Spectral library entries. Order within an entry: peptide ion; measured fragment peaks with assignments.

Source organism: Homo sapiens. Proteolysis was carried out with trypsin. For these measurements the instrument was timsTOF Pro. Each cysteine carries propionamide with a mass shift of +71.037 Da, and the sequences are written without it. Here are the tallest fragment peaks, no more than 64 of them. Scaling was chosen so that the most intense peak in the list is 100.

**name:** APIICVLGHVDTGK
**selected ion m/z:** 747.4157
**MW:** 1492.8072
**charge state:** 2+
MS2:
1493.824;100 "parent"
1236.606;9
1212.638;12 "y11"
1189.632;23 "b11"
1124.652;7
1117.594;6
1107.469;7
1100.564;11
1100.534;7
1099.600;9
1099.567;7 "y10"
1082.534;6 "y10-NH3"
1020.467;9
994.528;8
925.510;35 "y9"
907.485;10 "y9-H2O"
896.425;6
893.542;7
888.962;13
878.411;8
827.441;8
808.435;13 "y8-H2O"
793.439;7
779.456;11
779.412;7
778.443;13
726.450;12
725.895;10
723.284;10
722.659;11
714.354;17
713.362;27 "y7"
711.890;10 "y13++"
704.373;7
694.372;8
692.844;8
690.302;9
662.366;7
656.336;10 "y6"
651.392;7
646.355;9
641.393;9
640.378;7
631.788;6
597.347;14 "int(PIICV)"
596.825;11
587.316;6
569.314;35 "b5"
550.282;39 "y10++"
541.315;10 "a5"
519.282;6 "y5"
519.268;14
476.251;12
474.280;11
465.282;8
458.250;13
449.306;9
437.230;13
401.234;7
395.265;13 "b4"
367.272;18 "a4"
344.199;10
324.228;19 "int(PII)"
282.183;8 "b3"
Est. probability: 0.99

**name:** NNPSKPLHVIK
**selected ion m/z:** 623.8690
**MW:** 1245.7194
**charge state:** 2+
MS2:
1246.730;100 "parent"
1228.609;22
1083.594;6 "b10-NH3"
1063.482;8
1018.642;88 "y9"
1004.506;6
986.448;8
934.451;7
921.589;15 "y8"
889.473;8
873.435;9
872.538;16
841.436;4
835.558;9
835.373;16
775.475;5
764.333;20
760.417;8
759.456;12
742.390;5
725.347;5
706.460;38 "y6"
660.379;7 "int(PSKPLH)"
632.314;23
615.856;15
615.363;15 "parent-NH3++"
614.315;22
606.843;13
590.292;8
580.305;6
566.776;5
560.359;14
559.301;10
558.796;4
549.821;5
546.311;5
541.267;5 "b5"
536.287;5
532.239;5
528.305;6
516.320;5
512.744;5
507.229;5
506.244;6
502.759;6
501.326;6
498.788;6
494.270;5 "b9++"
483.222;4
470.263;5
468.727;4
447.266;5
444.737;11 "b8++"
436.224;7 "b8-NH3++"
435.234;5
429.180;6
413.249;4
412.202;5
409.271;5 "y7-NH3++"
371.231;4
357.185;7
340.143;5
309.120;6 "b3-NH3"
251.640;6
Est. probability: 0.99

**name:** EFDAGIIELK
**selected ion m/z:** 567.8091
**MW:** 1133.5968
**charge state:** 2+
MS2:
1007.567;6
1005.558;5 "y9"
949.530;6
907.487;6
901.435;5
893.496;7
888.515;5
877.480;5
876.534;5
876.452;16
858.492;98 "y8"
850.462;5
829.478;8
824.460;5
756.375;5
743.465;82 "y7"
719.200;6
712.397;8
690.375;13
672.428;100 "y6"
671.294;5
663.337;8
615.405;15 "y5"
615.282;5 "b6-H2O"
604.336;5
599.301;19
591.314;14
588.319;5
587.285;10
537.807;8
530.286;5
527.323;9
502.325;60 "y4"
502.193;35 "b5-H2O"
498.340;17
486.225;7
476.275;7
467.795;5
449.160;6
445.172;11 "b4-H2O"
419.156;4
417.523;4
417.182;5
414.244;13
413.241;5 "int(GIIE)"
389.240;23 "y3"
386.130;5
374.136;49 "b3-H2O"
371.228;36 "y3-H2O"
357.172;5
346.143;7
327.243;6
327.220;8
302.148;8
284.204;6
260.199;11 "y2"
260.113;15
259.117;21
259.106;10 "b2-H2O"
258.140;5
249.124;13 "a2"
244.138;6
241.118;5
231.116;15
Est. probability: 0.99